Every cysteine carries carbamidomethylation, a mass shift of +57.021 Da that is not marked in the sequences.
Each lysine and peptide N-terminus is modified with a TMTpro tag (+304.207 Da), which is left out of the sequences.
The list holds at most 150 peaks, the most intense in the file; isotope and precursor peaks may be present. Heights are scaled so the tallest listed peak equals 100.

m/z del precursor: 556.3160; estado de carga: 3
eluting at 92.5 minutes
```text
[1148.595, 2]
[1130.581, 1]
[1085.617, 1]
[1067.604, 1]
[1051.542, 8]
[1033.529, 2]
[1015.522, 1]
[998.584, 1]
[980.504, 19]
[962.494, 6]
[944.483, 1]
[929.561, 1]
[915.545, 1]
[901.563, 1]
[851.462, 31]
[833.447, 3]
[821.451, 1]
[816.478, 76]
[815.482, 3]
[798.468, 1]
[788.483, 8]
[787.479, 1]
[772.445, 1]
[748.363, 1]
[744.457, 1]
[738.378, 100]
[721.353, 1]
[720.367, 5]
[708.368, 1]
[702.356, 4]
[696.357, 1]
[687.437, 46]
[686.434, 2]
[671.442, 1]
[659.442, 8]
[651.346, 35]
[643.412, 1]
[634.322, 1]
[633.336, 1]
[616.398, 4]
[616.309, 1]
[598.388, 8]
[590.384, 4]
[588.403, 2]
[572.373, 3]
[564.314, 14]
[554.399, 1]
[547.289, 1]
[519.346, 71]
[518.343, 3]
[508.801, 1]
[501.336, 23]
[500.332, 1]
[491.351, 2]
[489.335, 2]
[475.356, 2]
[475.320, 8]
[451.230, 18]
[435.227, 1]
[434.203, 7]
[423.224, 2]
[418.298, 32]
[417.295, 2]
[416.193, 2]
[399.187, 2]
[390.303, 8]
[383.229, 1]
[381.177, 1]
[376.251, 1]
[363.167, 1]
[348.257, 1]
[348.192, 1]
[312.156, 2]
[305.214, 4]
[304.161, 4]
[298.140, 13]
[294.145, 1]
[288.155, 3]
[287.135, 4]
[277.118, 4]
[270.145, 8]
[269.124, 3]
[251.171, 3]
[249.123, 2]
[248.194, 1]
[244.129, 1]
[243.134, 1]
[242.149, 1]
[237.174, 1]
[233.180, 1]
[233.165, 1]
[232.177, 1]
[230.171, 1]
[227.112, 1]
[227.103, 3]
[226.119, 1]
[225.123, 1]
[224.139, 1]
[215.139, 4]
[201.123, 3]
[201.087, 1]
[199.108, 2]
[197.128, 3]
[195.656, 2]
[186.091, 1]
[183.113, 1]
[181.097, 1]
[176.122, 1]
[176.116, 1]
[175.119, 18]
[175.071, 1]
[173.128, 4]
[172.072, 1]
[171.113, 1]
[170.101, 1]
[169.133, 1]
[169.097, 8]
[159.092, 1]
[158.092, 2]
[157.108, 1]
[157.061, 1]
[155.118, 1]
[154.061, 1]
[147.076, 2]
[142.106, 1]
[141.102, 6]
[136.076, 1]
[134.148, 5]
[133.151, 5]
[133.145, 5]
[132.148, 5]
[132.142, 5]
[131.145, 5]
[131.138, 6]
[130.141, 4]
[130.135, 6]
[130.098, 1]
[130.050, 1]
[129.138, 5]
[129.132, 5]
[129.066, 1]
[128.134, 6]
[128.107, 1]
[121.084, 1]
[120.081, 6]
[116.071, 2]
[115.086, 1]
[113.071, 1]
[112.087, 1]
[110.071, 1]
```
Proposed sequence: ITPAEISSLFER - 0.99
PTMs: only the fixed ones; Formula: C69[13C]7H124N16[15N]2O23; Theoretical neutral mass: 1665.9262 Da; Explained intensity: 90%; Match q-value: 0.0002; Stretches of unproven order: none
Marked peaks: 738.378 y6, 816.478 b5, 519.346 b2, 687.437 b4, 651.346 y5, 418.298 b1, 851.462 y7, 501.336 b2-H2O, 980.504 y8, 175.119 y1, 451.230 y3, 564.314 y4, 298.140 PAE internal, 169.097 PA internal, 659.442 a4, 788.483 a5, 270.145 TPA internal, 1051.542 y9, 390.303 a1, 598.388 b3-H2O, 434.203 y3-NH3, 120.081 immonium F, 128.134 tag reporter, 130.135 tag reporter, 962.494 y8-H2O, 141.102 PA-CO internal, 131.138 tag reporter, 133.145 tag reporter, 132.148 tag reporter, 134.148 tag reporter, 129.138 tag reporter, 720.367 y6-H2O, 131.145 tag reporter, 129.132 tag reporter, 133.151 tag reporter, 132.142 tag reporter, 130.141 tag reporter, 215.139 EI-CO internal, 287.135 y2-NH3, 305.214 cleaved tag, 277.118 FE internal, 304.161 y2, 173.128 IS-CO internal, 616.398 b3, 288.155 ISS internal, 201.123 IS internal, 833.447 y7-H2O, 158.092 y1-NH3, 399.187 TPAE internal, 588.403 a3, 249.123 FE-CO internal, 1148.595 y10, 491.351 a2, 199.108 TP internal, 147.076 SS-CO internal, 1033.529 y9-H2O, 547.289 y4-NH3, 721.353 y6-NH3, 1085.617 b8-H2O, 175.071 SS internal, 633.336 y5-H2O, 929.561 b6, 225.123 EI-H2O internal, 183.113 IS-H2O internal, 112.087 immonium R-NH3, 226.119 y3 2+, 201.087 AE internal, 176.122 y1 isotope, 435.227 SSLF internal, 243.134 EI internal, 348.192 SLF internal, 157.061 SS-H2O internal, 634.322 y5-NH3, 157.108 y1-H2O, 171.113 TP-CO internal, 798.468 b5-H2O, 170.101 PA internal isotope, 998.584 b7-H2O, 121.084 immonium F isotope, 142.106 PA-CO internal isotope, 1130.581 y10-H2O, 901.563 a6, 181.097 TP-H2O internal

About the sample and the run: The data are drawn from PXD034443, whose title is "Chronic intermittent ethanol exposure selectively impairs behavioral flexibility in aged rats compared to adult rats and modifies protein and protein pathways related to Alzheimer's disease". Sample origin: Rattus norvegicus. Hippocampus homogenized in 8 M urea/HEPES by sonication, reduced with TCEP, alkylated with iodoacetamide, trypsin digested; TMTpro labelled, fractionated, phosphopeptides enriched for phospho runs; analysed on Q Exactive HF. Experimental condition: material: hippocampus; time: aged (70 weeks old at start); tmt mix: ethanol gavage and water gavage rats; fraction: 9. The peptides result from digestion with trypsin. Which instrument? Q Exactive HF.